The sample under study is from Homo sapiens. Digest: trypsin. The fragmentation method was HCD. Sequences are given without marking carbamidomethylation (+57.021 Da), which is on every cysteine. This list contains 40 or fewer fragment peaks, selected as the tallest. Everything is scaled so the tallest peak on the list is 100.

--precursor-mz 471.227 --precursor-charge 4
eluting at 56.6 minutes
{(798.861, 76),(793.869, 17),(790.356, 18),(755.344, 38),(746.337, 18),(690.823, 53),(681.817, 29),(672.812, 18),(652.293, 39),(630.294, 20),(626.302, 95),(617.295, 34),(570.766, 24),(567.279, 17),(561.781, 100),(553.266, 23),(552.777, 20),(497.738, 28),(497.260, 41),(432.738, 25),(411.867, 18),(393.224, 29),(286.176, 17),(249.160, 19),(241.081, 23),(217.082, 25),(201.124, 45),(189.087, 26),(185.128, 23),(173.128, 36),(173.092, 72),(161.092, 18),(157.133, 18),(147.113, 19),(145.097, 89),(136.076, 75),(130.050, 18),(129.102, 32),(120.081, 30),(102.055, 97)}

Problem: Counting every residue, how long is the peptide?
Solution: 15 residues in total.

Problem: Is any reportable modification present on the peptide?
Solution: The answer is no.

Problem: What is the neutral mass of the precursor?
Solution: With 1.00728 as the proton mass, (m/z − 1.00728) × 4 = 1880.879 Da.

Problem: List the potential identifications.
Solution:
1. TALSEEEEEEREFRK | 99%

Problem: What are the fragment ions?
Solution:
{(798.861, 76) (y12^2+),(793.869, 17) (unknown),(790.356, 18) (unknown),(755.344, 38) (y11^2+),(746.337, 18) (y11-18^2+),(690.823, 53) (y10^2+),(681.817, 29) (y10-18^2+),(672.812, 18) (unknown),(652.293, 39) (b11^2+),(630.294, 20) (unknown),(626.302, 95) (y9^2+),(617.295, 34) (y9-18^2+),(570.766, 24) (unknown),(567.279, 17) (unknown),(561.781, 100) (y8^2+),(553.266, 23) (y8-17^2+),(552.777, 20) (y8-18^2+),(497.738, 28) (unknown),(497.260, 41) (y7^2+),(432.738, 25) (y6^2+),(411.867, 18) (unknown),(393.224, 29) (unknown),(286.176, 17) (b3),(249.160, 19) (unknown),(241.081, 23) (unknown),(217.082, 25) (internal SE),(201.124, 45) (internal LS),(189.087, 26) (internal SE-28),(185.128, 23) (internal AL),(173.128, 36) (internal LS-28),(173.092, 72) (b2),(161.092, 18) (unknown),(157.133, 18) (internal AL-28),(147.113, 19) (y1),(145.097, 89) (a2),(136.076, 75) (unknown),(130.050, 18) (unknown),(129.102, 32) (y1-18),(120.081, 30) (immonium F),(102.055, 97) (immonium E)}

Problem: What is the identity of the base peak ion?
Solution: m/z 561.781: y8^2+, the last 8 residues (EEEREFRK), charge 2+.

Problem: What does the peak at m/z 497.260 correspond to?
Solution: m/z 497.260 is due to y7^2+, that is, the last 7 residues (EEREFRK), charge 2+.

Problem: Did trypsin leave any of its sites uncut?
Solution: The chain stayed uncut after R11 and R14, which makes 2.